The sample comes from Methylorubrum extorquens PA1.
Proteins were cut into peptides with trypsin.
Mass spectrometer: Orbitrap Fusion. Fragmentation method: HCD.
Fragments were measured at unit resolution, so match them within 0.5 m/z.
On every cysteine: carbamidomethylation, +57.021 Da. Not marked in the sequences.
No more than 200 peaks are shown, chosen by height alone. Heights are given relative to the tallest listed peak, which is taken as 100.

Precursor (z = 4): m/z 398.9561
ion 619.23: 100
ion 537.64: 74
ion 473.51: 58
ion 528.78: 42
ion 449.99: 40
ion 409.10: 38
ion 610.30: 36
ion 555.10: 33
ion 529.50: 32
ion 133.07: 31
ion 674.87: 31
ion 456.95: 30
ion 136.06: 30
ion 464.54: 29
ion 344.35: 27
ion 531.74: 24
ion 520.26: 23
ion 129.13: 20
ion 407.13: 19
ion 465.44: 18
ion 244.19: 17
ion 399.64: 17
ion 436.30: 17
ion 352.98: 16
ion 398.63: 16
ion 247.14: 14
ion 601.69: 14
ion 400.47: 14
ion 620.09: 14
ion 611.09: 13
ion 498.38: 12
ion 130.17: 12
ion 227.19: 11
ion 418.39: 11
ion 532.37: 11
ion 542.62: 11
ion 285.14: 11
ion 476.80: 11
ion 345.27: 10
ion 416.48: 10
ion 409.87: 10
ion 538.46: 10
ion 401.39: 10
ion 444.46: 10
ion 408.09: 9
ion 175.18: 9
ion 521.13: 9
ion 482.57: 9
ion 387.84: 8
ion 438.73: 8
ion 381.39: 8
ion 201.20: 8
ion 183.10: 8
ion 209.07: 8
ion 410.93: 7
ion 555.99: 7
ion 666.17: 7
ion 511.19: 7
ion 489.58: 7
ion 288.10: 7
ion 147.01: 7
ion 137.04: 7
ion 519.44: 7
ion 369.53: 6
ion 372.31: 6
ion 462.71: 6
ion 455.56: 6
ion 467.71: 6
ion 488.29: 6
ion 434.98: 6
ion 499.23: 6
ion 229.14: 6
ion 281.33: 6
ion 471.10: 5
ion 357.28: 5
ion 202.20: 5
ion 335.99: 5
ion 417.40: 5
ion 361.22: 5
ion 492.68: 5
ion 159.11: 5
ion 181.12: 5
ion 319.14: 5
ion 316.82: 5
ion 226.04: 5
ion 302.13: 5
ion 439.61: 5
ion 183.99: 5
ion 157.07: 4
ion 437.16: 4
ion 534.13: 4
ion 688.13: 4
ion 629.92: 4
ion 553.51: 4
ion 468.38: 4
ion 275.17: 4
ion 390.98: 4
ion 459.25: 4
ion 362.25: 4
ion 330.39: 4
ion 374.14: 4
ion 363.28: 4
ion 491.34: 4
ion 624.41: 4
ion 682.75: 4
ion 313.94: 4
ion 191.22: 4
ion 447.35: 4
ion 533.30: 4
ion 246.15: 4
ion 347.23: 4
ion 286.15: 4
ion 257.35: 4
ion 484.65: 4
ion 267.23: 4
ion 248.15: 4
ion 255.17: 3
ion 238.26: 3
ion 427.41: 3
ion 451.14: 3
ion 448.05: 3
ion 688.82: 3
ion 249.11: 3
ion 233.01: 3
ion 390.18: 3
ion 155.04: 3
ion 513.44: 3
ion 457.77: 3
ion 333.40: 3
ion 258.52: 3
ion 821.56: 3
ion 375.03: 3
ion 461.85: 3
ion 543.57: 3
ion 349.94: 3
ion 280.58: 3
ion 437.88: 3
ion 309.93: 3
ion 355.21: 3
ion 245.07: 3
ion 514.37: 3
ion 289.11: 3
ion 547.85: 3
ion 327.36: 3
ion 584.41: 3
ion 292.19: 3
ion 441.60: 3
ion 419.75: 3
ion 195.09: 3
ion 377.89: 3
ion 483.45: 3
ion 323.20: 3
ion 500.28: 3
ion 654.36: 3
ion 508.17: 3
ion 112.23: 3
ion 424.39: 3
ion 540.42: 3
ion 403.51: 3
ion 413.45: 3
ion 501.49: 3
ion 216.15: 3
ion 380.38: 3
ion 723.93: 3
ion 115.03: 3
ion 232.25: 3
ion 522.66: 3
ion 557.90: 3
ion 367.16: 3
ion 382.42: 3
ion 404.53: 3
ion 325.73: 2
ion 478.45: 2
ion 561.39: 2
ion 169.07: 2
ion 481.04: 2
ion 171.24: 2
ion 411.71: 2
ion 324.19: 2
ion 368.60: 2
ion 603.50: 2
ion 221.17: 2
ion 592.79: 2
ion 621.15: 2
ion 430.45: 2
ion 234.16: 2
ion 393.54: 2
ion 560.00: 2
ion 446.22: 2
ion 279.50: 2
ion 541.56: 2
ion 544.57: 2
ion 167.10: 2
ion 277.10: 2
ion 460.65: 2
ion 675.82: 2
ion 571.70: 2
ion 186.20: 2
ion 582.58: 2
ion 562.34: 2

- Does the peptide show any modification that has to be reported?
  No, there is none to report.

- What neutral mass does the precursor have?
  Multiplying (m/z − 1.00728) by 4 gives a neutral mass of 1591.795 Da.

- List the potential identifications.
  {"IDQYQEERDRLK": "99%"}

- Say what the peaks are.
  416.48 -> y3; 344.35 -> y5^2+; 409.10 -> y6^2+; 473.51 -> y7^2+; 537.64 -> y8^2+; 619.23 -> y9^2+; 229.14 -> b2; 520.26 -> b4; 531.74 -> b8^2+; 129.13 -> y1-H2O; 136.06 -> imm. Y; 521.13 -> b4 isotope

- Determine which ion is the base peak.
  m/z 619.23 is y9^2+: the last 9 residues (YQEERDRLK), charge 2+.

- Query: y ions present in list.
  y3, y5, y6, y7, y8 and y9.